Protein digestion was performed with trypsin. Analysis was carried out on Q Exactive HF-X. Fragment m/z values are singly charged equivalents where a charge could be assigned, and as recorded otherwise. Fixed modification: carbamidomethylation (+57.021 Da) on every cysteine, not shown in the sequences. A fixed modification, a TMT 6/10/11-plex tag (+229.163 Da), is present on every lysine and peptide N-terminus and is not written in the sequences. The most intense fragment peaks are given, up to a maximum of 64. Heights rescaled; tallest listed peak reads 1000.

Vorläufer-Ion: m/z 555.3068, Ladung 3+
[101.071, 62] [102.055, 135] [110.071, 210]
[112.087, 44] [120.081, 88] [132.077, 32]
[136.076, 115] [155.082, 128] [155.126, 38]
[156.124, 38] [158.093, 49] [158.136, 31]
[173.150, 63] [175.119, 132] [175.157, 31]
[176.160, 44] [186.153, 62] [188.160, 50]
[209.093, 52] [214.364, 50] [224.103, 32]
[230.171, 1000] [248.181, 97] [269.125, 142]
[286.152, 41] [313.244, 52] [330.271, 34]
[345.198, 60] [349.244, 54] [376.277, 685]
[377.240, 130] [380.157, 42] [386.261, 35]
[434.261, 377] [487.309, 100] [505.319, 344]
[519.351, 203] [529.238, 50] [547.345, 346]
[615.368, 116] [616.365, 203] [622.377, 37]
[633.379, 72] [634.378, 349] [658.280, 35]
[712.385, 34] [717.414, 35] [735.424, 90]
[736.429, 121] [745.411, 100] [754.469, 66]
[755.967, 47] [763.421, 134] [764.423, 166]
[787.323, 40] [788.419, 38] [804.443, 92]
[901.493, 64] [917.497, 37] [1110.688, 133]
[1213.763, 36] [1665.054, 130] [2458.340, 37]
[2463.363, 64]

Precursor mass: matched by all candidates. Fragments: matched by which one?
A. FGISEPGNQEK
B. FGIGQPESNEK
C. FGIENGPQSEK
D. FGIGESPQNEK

Option A.

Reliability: 0.99
Annotated peaks:
101.071  immonium Q
102.055  immonium E
120.081  immonium F
155.082  int(PG)
230.171  tag ion
269.125  int(PGN)
349.244  a1
376.277  y1
377.240  b1
434.261  b2
487.309  y2-H2O
505.319  y2
519.351  a3
547.345  b3
615.368  y3-H2O
616.365  b4-H2O
633.379  y3
634.378  b4
735.424  a5
745.411  b5-H2O
763.421  b5
804.443  y5
901.493  y6
917.497  b7